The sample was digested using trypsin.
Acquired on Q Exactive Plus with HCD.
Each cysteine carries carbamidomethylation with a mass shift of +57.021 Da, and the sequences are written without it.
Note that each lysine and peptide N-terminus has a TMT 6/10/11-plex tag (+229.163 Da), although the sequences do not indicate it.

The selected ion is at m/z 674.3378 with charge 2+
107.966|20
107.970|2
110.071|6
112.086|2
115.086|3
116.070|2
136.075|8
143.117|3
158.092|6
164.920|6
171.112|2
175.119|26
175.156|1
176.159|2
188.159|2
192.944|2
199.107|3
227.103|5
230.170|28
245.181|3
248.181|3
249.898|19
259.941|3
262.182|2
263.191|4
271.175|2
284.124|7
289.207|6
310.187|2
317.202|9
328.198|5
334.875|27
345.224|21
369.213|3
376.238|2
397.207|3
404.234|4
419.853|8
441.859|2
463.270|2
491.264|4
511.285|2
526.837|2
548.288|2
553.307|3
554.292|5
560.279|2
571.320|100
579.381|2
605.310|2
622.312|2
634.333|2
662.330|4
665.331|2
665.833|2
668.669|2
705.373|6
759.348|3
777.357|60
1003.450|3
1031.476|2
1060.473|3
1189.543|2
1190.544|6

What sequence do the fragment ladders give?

The precursor m/z of 674.3378 at charge 2+ translates to a neutral mass of 1346.661 Da.

Start at 19.018 (water plus a proton) and follow the y series from the C-terminus:
y1 175.119: +156.101 = R
y3 345.224: +170.105 = maybe A + V, or G + L/I; order not shown
y5 571.320: +226.096 = maybe E + P; order not shown
y? 1031.476: +460.156 = a stretch of undetermined residues
Interval from the last y ion to the full peptide (MH+): 316.19 = S with the terminal +229.16

Take a proton (1.007) as the start and read the b series from the N-terminus:
b1 317.202: +316.195 = S with the terminal +229.16
b2 404.234: +87.032 = S
b3 491.264: +87.030 = S
b4 548.288: +57.024 = G
b5 605.310: +57.022 = G
b6 662.330: +57.020 = G
b7 777.357: +115.027 = D
b9 1003.450: +226.093 = maybe E + P; order not shown
b10 1060.473: +57.023 = G
Whole peptide (MH+, less water) minus the last b ion: 269.18 = maybe L/I + R; order not shown

b 1060.473 plus y 175.119 differs from the neutral mass plus two protons by 113.08 = L/I

From these steps alone: SSSGGGD{226.093}GLR. Leu and Ile weigh the same, so both are written L.

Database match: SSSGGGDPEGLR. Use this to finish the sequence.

PE weighs 226.095, for the gap of 226.093.
The peptide's calculated mass is 1346.663 Da.

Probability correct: 99%
Fragment annotation: imm. R-17 at 112.086 | int. GL-28 at 143.117 | y1-17 at 158.092 | int. GL at 171.112 | y1 at 175.119 | int. PE-28 at 199.107 | int. PE at 227.103 | whole tag at 230.170 | y2-17 at 271.175 | int. PEG at 284.124 | a1 at 289.207 | b1 at 317.202 | y3-17 at 328.198 | y3 at 345.224 | a2 at 376.238 | int. PEGL at 397.207 | b2 at 404.234 | a3 at 463.270 | b3 at 491.264 | b4 at 548.288 | y5-18 at 553.307 | y5-17 at 554.292 | y5 at 571.320 | b5 at 605.310 | a6 at 634.333 | b6 at 662.330 | precursor-18(2+) at 665.331 | precursor-18(2+) 13C at 665.833 | b7-18 at 759.348 | b7 at 777.357 | b9 at 1003.450 | y11 at 1031.476 | b10 at 1060.473